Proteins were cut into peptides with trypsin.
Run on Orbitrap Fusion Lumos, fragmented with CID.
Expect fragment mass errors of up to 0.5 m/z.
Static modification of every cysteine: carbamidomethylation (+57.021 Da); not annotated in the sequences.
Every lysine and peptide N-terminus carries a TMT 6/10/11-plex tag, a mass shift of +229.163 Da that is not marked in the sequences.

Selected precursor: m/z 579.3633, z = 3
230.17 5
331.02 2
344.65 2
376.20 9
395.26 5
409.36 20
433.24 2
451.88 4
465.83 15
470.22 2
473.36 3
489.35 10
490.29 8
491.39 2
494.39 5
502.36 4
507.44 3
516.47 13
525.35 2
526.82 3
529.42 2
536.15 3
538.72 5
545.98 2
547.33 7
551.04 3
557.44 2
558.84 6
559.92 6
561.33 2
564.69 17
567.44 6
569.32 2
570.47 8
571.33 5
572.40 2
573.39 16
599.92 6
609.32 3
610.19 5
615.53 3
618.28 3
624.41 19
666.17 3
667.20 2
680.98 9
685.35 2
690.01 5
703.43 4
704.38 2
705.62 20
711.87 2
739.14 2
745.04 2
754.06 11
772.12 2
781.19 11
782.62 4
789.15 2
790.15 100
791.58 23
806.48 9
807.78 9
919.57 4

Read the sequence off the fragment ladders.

Precursor m/z 579.3633 at 3+ works out to 1735.068 Da neutral mass.

The y-ion series, read from the C-terminus, with a start of 19.018 (water plus a proton):
y1 376.20: +357.18 = K(+229.16)
y2 489.35: +113.15 = L/I
y3 618.28: +128.93 = E
y4 705.62: +87.34 = S
y5 806.48: +100.86 = T
y6 919.57: +113.09 = L/I
From the last y ion up to MH+: 816.51 = a gap of unknown composition

Reading, N- to C-terminus: [816.51 Da]LTSELK (unresolved stretches are given as masses). Mass does not tell L from I, so L stands for either.

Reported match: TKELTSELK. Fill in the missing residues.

816.51 = [TMT6plex]-TK[TMT6plex]E (calculated 816.511)
Its calculated mass is 1735.070 Da, and the precursor gives 1735.068.

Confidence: high
Marked peaks: 409.36 (b3++), 705.62 (y4), 624.41 (b7++), 573.39 (precursor-H2O+++), 465.83 (b4++), 516.47 (b5++), 489.35 (y2), 680.98 (b8++), 376.20 (y1), 806.48 (y5), 919.57 (y6), 703.43 (y8++), 618.28 (y3)